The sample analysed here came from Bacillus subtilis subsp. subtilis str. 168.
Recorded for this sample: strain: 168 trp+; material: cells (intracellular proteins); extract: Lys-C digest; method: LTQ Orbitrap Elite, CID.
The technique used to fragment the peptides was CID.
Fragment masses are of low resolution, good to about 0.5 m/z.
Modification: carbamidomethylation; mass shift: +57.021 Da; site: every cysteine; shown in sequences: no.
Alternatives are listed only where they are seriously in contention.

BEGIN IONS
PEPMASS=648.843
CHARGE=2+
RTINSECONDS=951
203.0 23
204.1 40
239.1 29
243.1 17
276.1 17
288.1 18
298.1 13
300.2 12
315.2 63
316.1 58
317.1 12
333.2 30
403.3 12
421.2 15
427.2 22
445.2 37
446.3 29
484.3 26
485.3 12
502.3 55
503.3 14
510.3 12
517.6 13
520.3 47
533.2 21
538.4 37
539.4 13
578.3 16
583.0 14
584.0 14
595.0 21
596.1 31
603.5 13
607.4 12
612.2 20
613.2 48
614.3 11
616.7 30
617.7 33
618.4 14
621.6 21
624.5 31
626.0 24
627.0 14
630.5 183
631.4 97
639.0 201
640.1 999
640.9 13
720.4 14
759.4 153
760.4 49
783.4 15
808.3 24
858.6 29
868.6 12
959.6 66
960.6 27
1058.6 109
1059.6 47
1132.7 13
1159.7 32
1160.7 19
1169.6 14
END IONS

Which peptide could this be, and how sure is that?
HTVTVPEGETVK [98%]

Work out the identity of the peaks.
759.4 = y7 | 858.6 = y8 | 959.6 = y9 | 1058.6 = y10 | 1159.7 = y11 | 239.1 = b2 | 538.4 = b5 | 520.3 = b5-18 | 640.1 = p-18^2+ | 539.4 = b5 M+1 | 760.4 = y7 M+1 | 960.6 = y9 M+1 | 1059.6 = y10 M+1 | 1160.7 = y11 M+1

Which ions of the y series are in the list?
y7, y8, y9, y10 and y11.

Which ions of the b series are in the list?
b2 and b5.

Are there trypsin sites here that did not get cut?
No.

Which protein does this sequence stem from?
Anti-sigma-W factor RsiW (rsiW, Q45588), residues 127 to 138.